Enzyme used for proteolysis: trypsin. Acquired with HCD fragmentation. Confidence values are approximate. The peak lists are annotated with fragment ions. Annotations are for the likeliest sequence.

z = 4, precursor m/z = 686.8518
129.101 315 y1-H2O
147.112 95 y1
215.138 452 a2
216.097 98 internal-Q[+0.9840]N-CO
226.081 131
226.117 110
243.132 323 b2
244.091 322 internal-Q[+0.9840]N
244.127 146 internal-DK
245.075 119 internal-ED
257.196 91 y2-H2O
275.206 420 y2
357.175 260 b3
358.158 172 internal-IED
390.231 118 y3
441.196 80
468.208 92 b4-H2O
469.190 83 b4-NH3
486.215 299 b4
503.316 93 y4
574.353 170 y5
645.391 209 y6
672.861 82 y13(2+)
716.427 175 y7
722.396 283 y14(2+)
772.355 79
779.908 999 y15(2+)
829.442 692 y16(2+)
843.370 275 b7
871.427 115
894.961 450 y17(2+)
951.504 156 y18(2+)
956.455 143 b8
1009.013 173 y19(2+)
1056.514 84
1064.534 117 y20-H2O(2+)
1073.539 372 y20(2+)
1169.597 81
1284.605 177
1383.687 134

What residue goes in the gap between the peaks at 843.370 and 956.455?
The spacing of 113.085 matches leucine or isoleucine (L/I), whose residue mass is 113.084.

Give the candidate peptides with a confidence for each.
LQ[+0.9840]NEIEDLMVDVERSNAAAAALDKK, high, 98%

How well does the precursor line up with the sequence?
Theoretical m/z 686.8497; mass error +3.0 ppm.

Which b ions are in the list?
b2, b3, b4, b7 and b8.